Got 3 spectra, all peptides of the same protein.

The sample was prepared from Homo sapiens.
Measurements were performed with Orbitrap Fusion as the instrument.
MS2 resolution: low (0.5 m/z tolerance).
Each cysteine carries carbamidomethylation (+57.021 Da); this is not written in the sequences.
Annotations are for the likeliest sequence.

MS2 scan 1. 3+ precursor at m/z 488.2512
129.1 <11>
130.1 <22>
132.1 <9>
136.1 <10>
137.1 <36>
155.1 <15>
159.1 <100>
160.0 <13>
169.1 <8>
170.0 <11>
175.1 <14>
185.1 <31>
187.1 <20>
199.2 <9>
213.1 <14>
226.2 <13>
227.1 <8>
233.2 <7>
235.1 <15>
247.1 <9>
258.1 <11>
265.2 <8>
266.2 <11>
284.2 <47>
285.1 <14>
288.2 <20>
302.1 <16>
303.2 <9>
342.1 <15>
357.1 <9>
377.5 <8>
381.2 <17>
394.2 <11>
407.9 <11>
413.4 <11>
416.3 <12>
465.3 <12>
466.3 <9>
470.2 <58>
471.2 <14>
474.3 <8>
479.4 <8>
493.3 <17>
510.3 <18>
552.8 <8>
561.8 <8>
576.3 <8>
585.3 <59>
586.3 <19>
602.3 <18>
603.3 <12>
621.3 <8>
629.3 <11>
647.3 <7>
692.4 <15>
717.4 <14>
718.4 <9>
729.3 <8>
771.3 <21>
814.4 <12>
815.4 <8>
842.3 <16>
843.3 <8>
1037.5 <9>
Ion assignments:
159.1,W immonium
185.1,y1
247.1,b4^2 or b2-H2O
265.2,b2
266.2,y2-H2O
284.2,y2
394.2,b3
413.4,y3 or y7-NH3^2
465.3,a4
470.2,y4
471.2,y4 M+1
493.3,b4
585.3,y5
586.3,y5 M+1
621.3,b5
692.4,b6
771.3,y6
842.3,y7
843.3,y7 M+1
Best hit: K(+8.01)QEVQAWDGEVR(+10.01) [0.99]

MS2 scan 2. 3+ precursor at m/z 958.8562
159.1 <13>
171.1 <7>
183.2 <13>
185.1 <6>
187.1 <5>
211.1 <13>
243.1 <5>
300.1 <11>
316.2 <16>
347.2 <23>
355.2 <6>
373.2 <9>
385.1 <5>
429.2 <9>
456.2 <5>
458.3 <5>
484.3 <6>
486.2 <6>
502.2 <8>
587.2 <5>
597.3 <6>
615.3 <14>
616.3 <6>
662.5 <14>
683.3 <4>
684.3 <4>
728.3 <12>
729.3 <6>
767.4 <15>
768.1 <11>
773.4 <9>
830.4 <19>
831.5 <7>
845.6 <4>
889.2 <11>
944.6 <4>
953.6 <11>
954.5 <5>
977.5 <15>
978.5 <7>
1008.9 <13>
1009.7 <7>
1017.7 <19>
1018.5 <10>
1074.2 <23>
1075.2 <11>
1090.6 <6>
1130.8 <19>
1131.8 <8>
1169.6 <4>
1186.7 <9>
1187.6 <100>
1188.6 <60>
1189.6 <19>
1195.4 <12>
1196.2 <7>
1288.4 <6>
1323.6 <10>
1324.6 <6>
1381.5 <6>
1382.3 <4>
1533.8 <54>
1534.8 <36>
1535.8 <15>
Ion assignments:
159.1,W immonium
171.1,b2
185.1,y1
300.1,b3
355.2,y3
456.2,y4
458.3,a4
486.2,b4
597.3,b5-H2O
615.3,b5
616.3,b5 M+1
662.5,y12^2
728.3,b6
729.3,b6 M+1
767.4,y14^2 or b14-H2O^2
773.4,y7
830.4,y8
831.5,y8 M+1
845.6,y16^2
889.2,y17^2
944.6,y18-H2O^2
953.6,y18^2
977.5,y9
978.5,y9 M+1
1017.7,y19^2
1074.2,y20^2
1090.6,y10
1130.8,y21^2
1169.6,y11-H2O
1187.6,y11
1188.6,y11 M+1
1195.4,y22^2
1288.4,y23^2
1323.6,y12 or b12-H2O
1381.5,y25^2
1533.8,y14
1534.8,y14 M+1
Best hit: IGEWELIQESGVPLK(+8.01)PLFGPGYTGIR(+10.01) [0.99]

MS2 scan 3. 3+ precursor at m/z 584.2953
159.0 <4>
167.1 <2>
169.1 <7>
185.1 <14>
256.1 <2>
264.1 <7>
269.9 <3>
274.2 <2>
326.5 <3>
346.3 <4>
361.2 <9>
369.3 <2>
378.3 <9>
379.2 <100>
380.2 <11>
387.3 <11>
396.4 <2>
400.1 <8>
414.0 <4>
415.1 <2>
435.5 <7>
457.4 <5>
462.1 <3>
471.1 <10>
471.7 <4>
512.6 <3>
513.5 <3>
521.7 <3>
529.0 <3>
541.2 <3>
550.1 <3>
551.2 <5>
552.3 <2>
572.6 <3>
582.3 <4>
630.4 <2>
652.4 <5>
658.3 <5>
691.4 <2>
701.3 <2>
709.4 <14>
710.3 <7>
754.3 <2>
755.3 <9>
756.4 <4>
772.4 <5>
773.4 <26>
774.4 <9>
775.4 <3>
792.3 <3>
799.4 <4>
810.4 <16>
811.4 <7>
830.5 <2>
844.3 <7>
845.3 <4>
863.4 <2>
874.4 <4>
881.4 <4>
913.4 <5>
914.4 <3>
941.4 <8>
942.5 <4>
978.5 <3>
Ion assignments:
167.1,y1-H2O
185.1,y1
361.2,y3-H2O or b10-H2O^3
378.3,b6-H2O^2
379.2,y3
380.2,y3 M+1
387.3,b6^2
400.1,b3
471.1,b8^2
521.7,b9^2
551.2,y5
552.3,y5 M+1
652.4,y6
658.3,b5
709.4,y7
710.3,y7 M+1
755.3,b6-H2O
756.4,b6-H2O M+1
773.4,b6
774.4,b6 M+1
810.4,y8
811.4,y8 M+1
881.4,y9
941.4,b8
942.5,b8 M+1
978.5,y10
Best hit: R(+10.01)PK(+8.01)EEDPATGTGDPPR(+10.01) [0.99]

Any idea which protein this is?
Ubiquitin carboxyl-terminal hydrolase 5 (USP5, P45974).

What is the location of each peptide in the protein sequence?
RPKEEDPATGTGDPPR (78-93), KQEVQAWDGEVR (163-174), IGEWELIQESGVPLKPLFGPGYTGIR (304-329).

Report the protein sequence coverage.
6% of the protein: 54 of 858 residues.